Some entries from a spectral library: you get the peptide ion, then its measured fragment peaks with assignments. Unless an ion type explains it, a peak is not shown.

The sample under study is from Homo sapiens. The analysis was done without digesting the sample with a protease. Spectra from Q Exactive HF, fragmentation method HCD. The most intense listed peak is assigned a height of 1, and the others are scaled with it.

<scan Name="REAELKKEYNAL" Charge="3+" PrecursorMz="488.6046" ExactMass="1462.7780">
<mass_to_charge>102.056 132.103 136.077 185.130 203.141 357.191 486.235 492.781 574.315 599.319 631.337 658.340 666.855 727.418</mass_to_charge>
<rel>0.251 1.000 0.515 0.282 0.447 0.162 0.694 0.173 0.234 0.258 0.251 0.210 0.449 0.162</rel>
<annotation>"imm(E)" "y1" "imm(Y)" "y2-H2O" "y2" "b3" "b4" "b8(2+)" "b9(2+)" "b5" "b10(2+)" "b11-NH3(2+)" "b11(2+)" "b6"</annotation>
</scan>
Assignment confidence: 0.99

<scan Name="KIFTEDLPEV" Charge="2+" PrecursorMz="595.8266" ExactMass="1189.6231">
<mass_to_charge>84.046 84.082 86.098 102.056 118.088 120.082 199.109 214.193 224.177 227.105 229.120 242.188 247.131 249.125 326.174 344.184 346.127 389.257 459.211 493.197 619.349 716.366 734.378 819.468 829.451 847.462 1073.559</mass_to_charge>
<rel>0.180 0.811 0.724 0.103 0.479 0.276 0.385 0.060 0.038 1.000 0.282 0.047 0.103 0.045 0.210 0.854 0.111 0.055 0.076 0.079 0.060 0.064 0.321 0.189 0.124 0.622 0.068</rel>
<annotation>"imm(E-H2O)" "imm(K-NH3)" "imm(L/I)" "imm(E)" "y1" "imm(F)" "internal PE-CO" "a2" "b2-H2O" "internal PE" "y2-H2O" "b2" "y2" "internal FT" "y3-H2O" "y3" "internal TED" "b3" "internal TEDL" "internal FTED" "b5" "b6-H2O" "b6" "a7" "b7-H2O" "b7" "b9"</annotation>
</scan>
Assignment confidence: 0.99

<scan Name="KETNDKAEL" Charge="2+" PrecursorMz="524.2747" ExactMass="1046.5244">
<mass_to_charge>74.061 84.046 84.082 86.098 101.109 102.056 132.103 240.136 241.120 243.136 258.147 385.199 385.692 394.204 450.213 458.726 515.762 571.240 588.268 716.362 787.397 790.401</mass_to_charge>
<rel>0.068 0.042 1.000 0.090 0.070 0.048 0.077 0.125 0.034 0.212 0.054 0.048 0.031 0.039 0.043 0.138 0.077 0.040 0.076 0.052 0.030 0.079</rel>
<annotation>"imm(T)" "imm(E-H2O)" "imm(K-NH3)" "imm(L/I)" "a1" "imm(E)" "y1" "b2-H2O" "b2-NH3" "y2-H2O" "b2" "b7-H2O(2+)" "b7-NH3(2+)" "b7(2+)" "b8-NH3(2+)" "b8(2+)" "precursor-NH3(2+)" "b5-NH3" "b5" "b6" "b7" "y7"</annotation>
</scan>
Assignment confidence: 0.99

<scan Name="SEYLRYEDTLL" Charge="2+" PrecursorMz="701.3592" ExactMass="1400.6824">
<mass_to_charge>102.056 132.103 136.077 189.089 199.073 217.084 245.188 380.148 579.264 649.336 941.444 1056.473 1139.510 1157.521 1185.621 1242.603 1270.599</mass_to_charge>
<rel>0.423 0.745 0.886 0.645 0.163 0.999 0.392 0.129 0.162 0.184 0.317 0.981 0.584 1.000 0.173 0.177 0.296</rel>
<annotation>"imm(E)" "y1" "imm(Y)" "a2" "b2-H2O" "b2" "y2" "b3" "b9(2+)" "b5" "b7" "b8" "b9-H2O" "b9" "y9" "a10" "b10"</annotation>
</scan>
Assignment confidence: 0.99

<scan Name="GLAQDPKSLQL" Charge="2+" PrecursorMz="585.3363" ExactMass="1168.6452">
<mass_to_charge>84.046 84.082 86.098 101.072 132.103 143.119 157.135 171.114 173.130 185.130 200.105 201.125 226.157 242.152 243.136 244.095 260.163 315.132 329.185 341.185 426.277 428.219 554.334 668.403 685.430 797.421 800.458 892.495 910.508 911.498 999.555</mass_to_charge>
<rel>0.190 0.235 1.000 0.262 0.245 0.605 0.073 0.573 0.087 0.041 0.215 0.071 0.175 0.290 0.192 0.076 0.050 0.126 0.030 0.034 0.053 0.031 0.148 0.090 0.365 0.059 0.060 0.034 0.080 0.042 0.036</rel>
<annotation>"imm(Q-NH3)" "imm(K-NH3)" "imm(L/I)" "imm(Q)" "y1" "a2" "internal LA-CO" "b2" "internal SL-CO" "internal LA" "internal AQ" "internal SL" "internal PK" "b3" "y2-NH3" "internal QD" "y2" "internal AQD" "internal SLQ" "internal DPK" "internal PKSL" "internal LAQD" "internal PKSLQ" "y6-NH3" "y6" "b8" "y7" "b9-H2O" "b9" "y8-NH3" "y9"</annotation>
</scan>
Assignment confidence: 0.99